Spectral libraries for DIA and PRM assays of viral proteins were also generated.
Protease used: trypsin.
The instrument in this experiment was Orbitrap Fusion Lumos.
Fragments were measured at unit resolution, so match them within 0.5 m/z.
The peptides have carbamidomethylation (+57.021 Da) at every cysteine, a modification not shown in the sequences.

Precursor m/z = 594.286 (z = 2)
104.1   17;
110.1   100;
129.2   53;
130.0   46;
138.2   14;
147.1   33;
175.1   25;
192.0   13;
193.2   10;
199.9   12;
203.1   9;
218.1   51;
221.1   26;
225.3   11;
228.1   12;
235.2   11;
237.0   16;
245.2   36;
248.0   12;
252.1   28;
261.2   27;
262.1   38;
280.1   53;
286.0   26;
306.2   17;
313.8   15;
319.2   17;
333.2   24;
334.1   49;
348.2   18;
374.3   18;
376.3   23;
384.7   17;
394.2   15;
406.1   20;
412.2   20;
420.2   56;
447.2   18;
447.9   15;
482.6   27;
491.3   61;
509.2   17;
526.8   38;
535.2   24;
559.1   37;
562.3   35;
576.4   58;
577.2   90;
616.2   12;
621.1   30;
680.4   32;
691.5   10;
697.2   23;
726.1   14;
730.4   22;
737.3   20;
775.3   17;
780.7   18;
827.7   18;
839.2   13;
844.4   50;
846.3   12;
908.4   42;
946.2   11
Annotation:
  147.1 y1 +K
  218.1 y2 +A
  420.2 y4 +AM
  680.4 y6 +LM[Oxidation]
  908.4 y8 +NN
  559.1 y10 2+ +AH
  280.1 b3 +AAH
  394.2 b4 +N
  621.1 b6 +NL
  839.2 b8 +M[Oxidation]A
  262.1 b3-H2O
  252.1 a3
  104.1 imm. M
  110.1 imm. H
ID: AAHNNLM[Oxidation]AMAK
Posterior probability: 95%
Also possible: AAHNNLMAM[Oxidation]AK (confidence 5%)
Mods: oxidation on M7
Theoretical neutral mass: 1186.5587 Da
Order not fixed by the main ion series: A2-H3